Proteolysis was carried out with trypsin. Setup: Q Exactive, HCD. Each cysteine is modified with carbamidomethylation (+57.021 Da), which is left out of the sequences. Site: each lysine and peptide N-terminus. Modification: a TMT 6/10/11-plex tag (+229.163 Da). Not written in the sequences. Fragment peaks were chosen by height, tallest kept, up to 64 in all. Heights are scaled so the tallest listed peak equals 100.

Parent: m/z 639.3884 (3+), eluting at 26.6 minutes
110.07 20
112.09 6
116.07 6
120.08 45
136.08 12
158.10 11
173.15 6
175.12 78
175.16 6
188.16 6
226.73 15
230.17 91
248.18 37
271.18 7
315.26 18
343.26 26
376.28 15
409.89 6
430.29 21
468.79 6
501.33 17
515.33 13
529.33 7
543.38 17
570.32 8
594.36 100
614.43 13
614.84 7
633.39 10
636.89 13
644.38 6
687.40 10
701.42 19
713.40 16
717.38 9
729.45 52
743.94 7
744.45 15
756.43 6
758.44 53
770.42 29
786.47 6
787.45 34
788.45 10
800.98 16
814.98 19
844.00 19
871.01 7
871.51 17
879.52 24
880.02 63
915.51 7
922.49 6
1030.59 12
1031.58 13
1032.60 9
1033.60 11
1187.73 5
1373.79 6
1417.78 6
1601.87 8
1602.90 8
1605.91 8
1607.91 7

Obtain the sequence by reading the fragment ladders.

At charge 3+, a precursor m/z of 639.3884 gives a neutral mass of 1915.143 Da.

From the C-terminus, the y series, with water plus one proton (19.018) as its origin:
y1 175.12: +156.10 = R
y(n) 515.33: +340.21 = a gap, left open
y(n) 644.38: +129.05 = E
Gap from the last y ion to MH+: 1271.77 = a gap, left open

Take a proton (1.007) as the start and read the b series from the N-terminus:
b1 343.26: +342.25 = L/I with the terminal +229.16
b2 430.29: +87.03 = S
b3 543.38: +113.09 = L/I
b4 614.43: +71.05 = A
b5 729.45: +115.02 = D
b6 786.47: +57.02 = G
b7 915.51: +129.04 = E

Given the precursor mass, the b ion at 915.51 and the y ion at 644.38 break bonds that are 357.27 apart: K(+229.16)

Putting the steps together: LSLADGEKE{340.21}R. This is not a full sequence. L = Leu or Ile.

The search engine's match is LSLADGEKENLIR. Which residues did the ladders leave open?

- NLI: calculated 340.211, observed 340.21
Its calculated mass is 1915.114 Da, and the precursor gives 1915.143.

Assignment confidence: near certain
Fragment matches:
594.36,y8^2
230.17,whole tag
175.12,y1
758.44,b10^2
729.45,b5
787.45,y12^2
343.26,b1
430.29,b2
814.98,b11^2
701.42,b9^2
315.26,a1
871.51,b12^2
501.33,y6^2
543.38,b3
515.33,y4
636.89,b8^2
614.43,b4
158.10,y1-NH3
633.39,precursor-H2O^3
687.40,y10^2
915.51,b7
743.94,y11^2
271.18,y2-NH3
1373.79,y10
786.47,b6
644.38,y5
112.09,R-NH3 immonium
1187.73,y8